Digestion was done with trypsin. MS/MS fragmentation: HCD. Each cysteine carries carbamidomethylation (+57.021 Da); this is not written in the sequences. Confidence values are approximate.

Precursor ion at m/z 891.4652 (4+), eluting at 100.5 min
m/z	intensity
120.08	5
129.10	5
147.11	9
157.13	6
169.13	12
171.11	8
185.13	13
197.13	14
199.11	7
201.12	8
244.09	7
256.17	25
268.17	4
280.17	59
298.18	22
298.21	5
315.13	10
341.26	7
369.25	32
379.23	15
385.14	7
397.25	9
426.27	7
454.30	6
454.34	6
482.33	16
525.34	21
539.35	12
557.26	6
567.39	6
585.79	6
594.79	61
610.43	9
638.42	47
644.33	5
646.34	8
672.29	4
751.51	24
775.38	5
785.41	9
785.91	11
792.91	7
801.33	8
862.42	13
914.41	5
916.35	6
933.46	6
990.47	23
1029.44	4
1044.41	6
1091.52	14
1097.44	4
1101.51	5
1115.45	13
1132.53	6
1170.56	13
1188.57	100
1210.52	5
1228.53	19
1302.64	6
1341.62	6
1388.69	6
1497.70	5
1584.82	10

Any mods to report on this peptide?
Nope.

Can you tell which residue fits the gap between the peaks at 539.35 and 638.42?
The gap is 99.07, which matches valine (V), residue mass 99.07.

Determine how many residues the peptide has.
Length: 35 residues.

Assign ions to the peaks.
147.11: y1 +K, 646.34: y5, 775.38: y6 +E, 862.42: y7 +S, 990.47: y9 +GA, 1091.52: y10 +T, 1188.57: y11 +P, 594.79: y11^2, 1388.69: y13 +TV, 1584.82: y15 +PV, 792.91: y15^2, 185.13: b2 +AL, 256.17: b3 +A, 369.25: b4 +L, 482.33: b5 +L, 539.35: b6 +G, 638.42: b7 +V, 751.51: b8 +L, 129.10: y1-H2O, 1170.56: y11-H2O, 585.79: y11-H2O^2, 157.13: a2, 341.26: a4, 454.34: a5, 610.43: a7, 169.13: internal-PV-CO, 171.11: internal-LG, 197.13: internal-PV, 199.11: internal-PT, 201.12: internal-SL, 244.09: internal-DQ, 280.17: internal-PVT-H2O, 298.18: internal-PVT, 298.21: internal-LAL, 315.13: internal-DQA, 385.14: internal-PDGD, 397.25: internal-PVTV

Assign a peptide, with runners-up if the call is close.
ALALLGVLPDGDSSLEDQALPVTVPTGASEEQLEK
Confidence in the match: very high
Other contenders: none found

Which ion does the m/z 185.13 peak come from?
m/z 185.13 = b2; the first 2 residues (AL), charge 1+.

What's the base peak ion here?
The peak at m/z 1188.57 is y11: the last 11 residues (PTGASEEQLEK), charge 1+.

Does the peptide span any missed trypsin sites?
Zero missed sites.

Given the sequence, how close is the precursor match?
Against the calculated m/z of 891.4648, the error is +0.4 ppm.